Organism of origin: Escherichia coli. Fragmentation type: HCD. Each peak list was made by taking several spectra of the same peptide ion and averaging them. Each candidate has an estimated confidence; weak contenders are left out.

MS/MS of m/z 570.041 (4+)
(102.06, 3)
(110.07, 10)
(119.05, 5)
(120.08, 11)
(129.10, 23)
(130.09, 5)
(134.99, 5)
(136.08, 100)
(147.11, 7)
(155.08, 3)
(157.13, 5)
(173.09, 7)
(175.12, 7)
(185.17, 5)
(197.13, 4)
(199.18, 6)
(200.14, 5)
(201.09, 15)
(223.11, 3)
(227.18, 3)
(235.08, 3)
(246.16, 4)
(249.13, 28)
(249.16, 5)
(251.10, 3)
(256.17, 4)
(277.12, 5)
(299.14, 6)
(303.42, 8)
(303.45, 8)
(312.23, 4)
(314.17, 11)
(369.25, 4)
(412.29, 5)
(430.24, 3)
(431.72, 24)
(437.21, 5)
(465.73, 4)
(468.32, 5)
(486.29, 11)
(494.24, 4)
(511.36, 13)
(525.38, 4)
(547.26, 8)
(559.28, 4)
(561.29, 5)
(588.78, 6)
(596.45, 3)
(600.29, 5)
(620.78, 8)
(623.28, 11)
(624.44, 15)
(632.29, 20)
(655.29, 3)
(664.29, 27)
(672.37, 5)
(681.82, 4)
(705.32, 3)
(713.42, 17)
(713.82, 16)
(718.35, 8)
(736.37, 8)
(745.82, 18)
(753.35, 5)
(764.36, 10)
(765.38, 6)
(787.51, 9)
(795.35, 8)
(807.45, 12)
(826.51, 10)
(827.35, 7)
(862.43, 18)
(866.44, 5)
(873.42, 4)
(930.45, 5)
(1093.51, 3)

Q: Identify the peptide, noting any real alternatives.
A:
* AKVLVLYYSM[Oxidation]YGHIETM[Oxidation]AR [99%]

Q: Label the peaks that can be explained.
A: 102.06 imm(E), 110.07 imm(H), 136.08 imm(Y), 175.12 y1, 200.14 b2, 223.11 YS-CO internal, 235.08 SM[Oxidation] internal, 246.16 y2, 251.10 YS internal, 312.23 VLV internal, 412.29 b4, 430.24 y4-CH4SO, 437.21 y7 2+, 465.73 y8 2+, 494.24 y4, 511.36 b5, 547.26 y9 2+, 559.28 y5-CH4SO, 588.78 y10-CH4SO 2+, 596.45 a6, 620.78 y10 2+, 623.28 y5, 624.44 b6, 632.29 y11-CH4SO 2+, 655.29 y11-H2O 2+, 664.29 y11 2+, 672.37 y6-CH4SO, 713.82 y12-CH4SO 2+, 718.35 y6-H2O, 736.37 y6, 745.82 y12 2+, 787.51 b7, 795.35 y13-CH4SO 2+, 827.35 y13 2+, 866.44 y8-CH4SO, 873.42 y7, 930.45 y8, 1093.51 y9

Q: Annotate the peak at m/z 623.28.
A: At m/z 623.28 the ion is y5, which denotes the last 5 residues (ETMAR), charge 1+.

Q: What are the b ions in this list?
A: b2, b4, b5, b6 and b7.